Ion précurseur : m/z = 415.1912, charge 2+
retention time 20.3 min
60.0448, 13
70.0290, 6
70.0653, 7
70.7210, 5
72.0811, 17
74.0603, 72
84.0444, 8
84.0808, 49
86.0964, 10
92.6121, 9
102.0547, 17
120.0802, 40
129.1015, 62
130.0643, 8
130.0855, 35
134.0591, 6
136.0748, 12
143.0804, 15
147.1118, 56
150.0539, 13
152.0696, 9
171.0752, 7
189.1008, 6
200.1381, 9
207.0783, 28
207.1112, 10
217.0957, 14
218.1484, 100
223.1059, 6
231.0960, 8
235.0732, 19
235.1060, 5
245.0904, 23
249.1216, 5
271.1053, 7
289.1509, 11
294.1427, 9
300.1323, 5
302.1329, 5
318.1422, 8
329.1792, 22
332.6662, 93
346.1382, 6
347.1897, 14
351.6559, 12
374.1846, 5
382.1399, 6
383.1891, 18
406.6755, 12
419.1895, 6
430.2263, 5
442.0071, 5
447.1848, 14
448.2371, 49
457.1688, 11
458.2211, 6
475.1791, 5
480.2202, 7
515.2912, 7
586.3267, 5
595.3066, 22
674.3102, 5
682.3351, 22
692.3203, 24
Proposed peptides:
1) M(ox)SFTEAK, confident
Mass error: -1.1 ppm; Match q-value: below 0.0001; From protein: Desmoplakin b (LOC115591463, A0A671W225); Order not shown by the fragments: none
Peaks accounted for:
imm. S 60.0448
imm. T 74.0603
imm. E-H2O 84.0444
imm. K-NH3 84.0808
imm. E 102.0547
imm. F 120.0802
y1-H2O 129.1015
y1-NH3 130.0855
y1 147.1118
b2-CH4SO 171.0752
y2-H2O 200.1381
a2 207.0783
internal SF-CO 207.1112
internal SF-H2O 217.0957
y2 218.1484
internal TE 231.0960
b2 235.0732
internal SF 235.1060
internal FT 249.1216
y5-H2O(2+) 289.1509
internal TEA 302.1329
b3-CH4SO 318.1422
y3-H2O 329.1792
y6-H2O(2+) 332.6662
y3 347.1897
b3 382.1399
precursor-CH4SO(2+) 383.1891
precursor-NH3(2+) 406.6755
b4-CH4SO 419.1895
y4-H2O 430.2263
y4 448.2371
y5 595.3066
y6 682.3351

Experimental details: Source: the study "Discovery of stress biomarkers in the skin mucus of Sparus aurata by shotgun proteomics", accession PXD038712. This one is from Sparus aurata. The sample: material: skin mucus; treatment: hypoxia. Digestion: trypsin. Spectra from Q Exactive.